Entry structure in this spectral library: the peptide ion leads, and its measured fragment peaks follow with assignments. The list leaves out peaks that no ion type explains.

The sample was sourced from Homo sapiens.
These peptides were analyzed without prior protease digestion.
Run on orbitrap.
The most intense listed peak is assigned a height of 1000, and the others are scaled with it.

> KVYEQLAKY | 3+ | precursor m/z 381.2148
84.082/809 immonium K-NH3 | 86.097/1000 immonium L/I |
101.072/238 immonium Q | 101.108/79 a1+ |
102.055/185 immonium E | 136.076/673 immonium Y |
182.082/101 y1+ | 210.161/66 b2-H2O+ |
228.171/83 b2+ | 293.150/42 y2-NH3+ |
310.177/309 y2+ | 363.240/56 a3+ |
373.225/102 b3-H2O+ | 391.236/240 b3+ |
421.174/55 int. YEQ | 494.302/103 y4+ |
502.268/115 b4-H2O+ | 520.279/92 b4+ |
605.332/111 y5-NH3+
Confidence: 0.99